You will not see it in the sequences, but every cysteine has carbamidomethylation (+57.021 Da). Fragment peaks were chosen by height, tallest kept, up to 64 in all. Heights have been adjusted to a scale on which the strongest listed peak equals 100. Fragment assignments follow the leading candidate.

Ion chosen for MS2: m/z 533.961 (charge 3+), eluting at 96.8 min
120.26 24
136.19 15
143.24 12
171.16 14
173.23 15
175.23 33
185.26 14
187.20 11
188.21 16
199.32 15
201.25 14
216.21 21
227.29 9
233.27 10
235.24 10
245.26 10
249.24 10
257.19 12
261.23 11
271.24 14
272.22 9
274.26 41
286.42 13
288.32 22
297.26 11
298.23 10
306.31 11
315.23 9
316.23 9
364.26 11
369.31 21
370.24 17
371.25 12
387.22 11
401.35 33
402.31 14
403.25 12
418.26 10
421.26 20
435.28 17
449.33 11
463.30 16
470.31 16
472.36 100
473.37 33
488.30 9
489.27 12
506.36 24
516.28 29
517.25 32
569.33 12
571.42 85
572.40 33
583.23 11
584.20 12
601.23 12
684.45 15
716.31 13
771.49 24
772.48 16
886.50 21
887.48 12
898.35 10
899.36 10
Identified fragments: 175.23 y1 +R; 288.32 y2 +L; 401.35 y3 +I; 472.36 y4 +A; 571.42 y5 +V; 286.42 y5^2; 684.45 y6 +L; 771.49 y7 +S; 886.50 y8 +D; 216.21 b2 +NT; 315.23 b3 +V; 601.23 b6 +GDN; 271.24 y2-NH3; 297.26 b3-H2O; 583.23 b6-H2O; 188.21 a2; 473.37 y4 M+1; 572.40 y5 M+1; 887.48 y8 M+1
Likeliest peptide: NTVGDNLDSLVAILR (confidence 0.99)
Modifications: none | Explained intensity: 44% | Bond coverage: 11 of 14

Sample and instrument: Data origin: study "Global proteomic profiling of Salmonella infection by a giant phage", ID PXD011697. Conditions of this sample: organism: Salmonella enterica serovar Typhimurium; material: cells; medium: M9CA medium with glucose. Proteins were cut into peptides with trypsin. Spectrometer: Orbitrap Fusion Lumos. Fragment tolerance: 0.5 m/z.